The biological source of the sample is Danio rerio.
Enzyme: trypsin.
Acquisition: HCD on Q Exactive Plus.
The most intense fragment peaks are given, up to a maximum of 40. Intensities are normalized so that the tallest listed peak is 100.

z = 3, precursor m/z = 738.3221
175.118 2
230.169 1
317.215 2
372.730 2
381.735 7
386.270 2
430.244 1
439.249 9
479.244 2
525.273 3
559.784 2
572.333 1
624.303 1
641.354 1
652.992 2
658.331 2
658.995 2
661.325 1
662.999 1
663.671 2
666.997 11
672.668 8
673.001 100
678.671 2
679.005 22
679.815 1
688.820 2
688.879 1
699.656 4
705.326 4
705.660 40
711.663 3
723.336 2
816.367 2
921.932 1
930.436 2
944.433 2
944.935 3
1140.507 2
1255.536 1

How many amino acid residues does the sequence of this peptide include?
Residue count: 14.

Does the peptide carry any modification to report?
Yes. Modification entry: a TMT 6/10/11-plex tag on the N-terminus, phosphorylation on S4, phosphorylation on S7 and a TMT 6/10/11-plex tag on K13.

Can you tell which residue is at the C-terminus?
Arginine, symbol R.

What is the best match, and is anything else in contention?
(+229.16)-RGES(+79.97)EES(+79.97)GDDETK(+229.16)R (98%)

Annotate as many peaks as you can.
175.118 is y1+ | 230.169 is cleaved tag | 317.215 is y3++ | 372.730 is y4-H2O++ | 381.735 is y4++ | 386.270 is b1+ | 430.244 is y5-H2O++ | 439.249 is y5++ | 525.273 is y7++ | 559.784 is y8-H3PO4++ | 572.333 is b3+ | 624.303 is y9-H3PO4++ | 641.354 is b4-H3PO4+ | 688.820 is y10-H3PO4++ | 705.660 is precursor-H3PO4+++